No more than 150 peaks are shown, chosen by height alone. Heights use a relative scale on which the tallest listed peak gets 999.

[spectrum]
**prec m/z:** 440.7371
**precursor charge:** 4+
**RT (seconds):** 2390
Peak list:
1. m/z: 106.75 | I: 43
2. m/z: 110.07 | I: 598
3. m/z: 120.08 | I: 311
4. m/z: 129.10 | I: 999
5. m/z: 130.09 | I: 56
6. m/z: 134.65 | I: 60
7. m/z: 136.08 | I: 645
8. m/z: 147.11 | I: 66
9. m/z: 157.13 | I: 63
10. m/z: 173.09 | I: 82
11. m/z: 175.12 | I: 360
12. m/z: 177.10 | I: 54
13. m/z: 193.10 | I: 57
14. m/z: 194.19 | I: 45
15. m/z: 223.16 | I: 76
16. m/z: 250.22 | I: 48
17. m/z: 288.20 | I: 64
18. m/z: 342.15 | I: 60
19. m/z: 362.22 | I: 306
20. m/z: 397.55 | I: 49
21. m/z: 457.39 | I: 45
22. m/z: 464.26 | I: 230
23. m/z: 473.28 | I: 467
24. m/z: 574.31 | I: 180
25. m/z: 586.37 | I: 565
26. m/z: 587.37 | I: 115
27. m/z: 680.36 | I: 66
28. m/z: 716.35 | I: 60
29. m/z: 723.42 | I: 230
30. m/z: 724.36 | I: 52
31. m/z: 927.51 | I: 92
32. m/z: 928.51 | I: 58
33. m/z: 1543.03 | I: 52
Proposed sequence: LAKGENGYGFHLNAIR (99%)
Calculated monoisotopic mass: 1758.9166 Da | Intensity explained: 70% | Measured neutral mass: 1758.919 Da | Residues the ladder does not order: L1-K3, G4-N6, G7-Y8, G9-F10, N13-A14
Fragment assignments: 110.07 immonium H | 120.08 immonium F | 136.08 immonium Y | 157.13 a2 | 175.12 y1 | 288.20 y2 | 342.15 int(GFH) | 362.22 y6^2+ | 464.26 y8^2+ | 473.28 y4 | 574.31 y10^2+ | 586.37 y5 | 587.37 y5 M+1 | 723.42 y6 | 724.36 y13^2+ | 927.51 y8 | 928.51 y8 M+1

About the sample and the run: This sample is of Homo sapiens origin. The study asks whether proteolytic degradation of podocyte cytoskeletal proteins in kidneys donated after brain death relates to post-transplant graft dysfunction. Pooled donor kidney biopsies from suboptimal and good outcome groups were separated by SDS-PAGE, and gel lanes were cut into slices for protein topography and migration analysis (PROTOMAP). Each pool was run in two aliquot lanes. Experimental condition: run type: fraction series; material: kidney cortex biopsy, pooled; fraction: gel slice 11. Enzyme used for proteolysis: trypsin. MS instrument: Q Exactive HF.